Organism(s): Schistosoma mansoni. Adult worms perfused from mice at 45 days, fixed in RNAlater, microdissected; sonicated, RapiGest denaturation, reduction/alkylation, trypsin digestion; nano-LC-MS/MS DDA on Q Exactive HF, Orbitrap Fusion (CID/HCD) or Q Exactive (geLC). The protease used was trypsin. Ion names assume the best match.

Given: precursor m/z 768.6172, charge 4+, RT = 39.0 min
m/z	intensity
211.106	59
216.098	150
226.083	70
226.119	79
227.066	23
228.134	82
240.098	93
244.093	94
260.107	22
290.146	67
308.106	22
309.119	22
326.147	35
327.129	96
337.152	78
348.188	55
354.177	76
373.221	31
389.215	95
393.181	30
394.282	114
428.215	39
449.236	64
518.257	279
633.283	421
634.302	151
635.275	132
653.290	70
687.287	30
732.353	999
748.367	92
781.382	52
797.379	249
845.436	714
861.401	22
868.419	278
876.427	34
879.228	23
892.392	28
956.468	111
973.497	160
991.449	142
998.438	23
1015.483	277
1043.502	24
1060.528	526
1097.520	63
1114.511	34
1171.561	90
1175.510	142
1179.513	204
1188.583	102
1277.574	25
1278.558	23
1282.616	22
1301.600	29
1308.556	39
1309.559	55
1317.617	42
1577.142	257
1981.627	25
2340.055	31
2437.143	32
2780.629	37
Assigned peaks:
- 290.146: y2
- 389.215: y3
- 518.257: y4
- 633.283: y5
- 732.353: y6
- 845.436: y7
- 973.497: y8
- 1060.528: y9
- 1188.583: y10
- 1317.617: y11
- 244.093: b2
- 956.468: y8-NH3
- 1043.502: y9-NH3
- 1171.561: y10-NH3
- 226.083: b2-H2O
- 227.066: b2-NH3
- 354.177: b3-H2O
- 226.119: b4-H2O²⁺
- 653.290: b6-H2O
- 781.382: b7-H2O
- 216.098: a2
- 428.215: internal KPSD
ID: ENKPSDKPNTEEVNTAEQSQLVDEVDR 0.90
PTMs: none
Theoretical neutral mass: 3070.4327 Da
Bonds covered: 11 of 26
Order taken from the database: E1-N2, K3-A16, D26-R27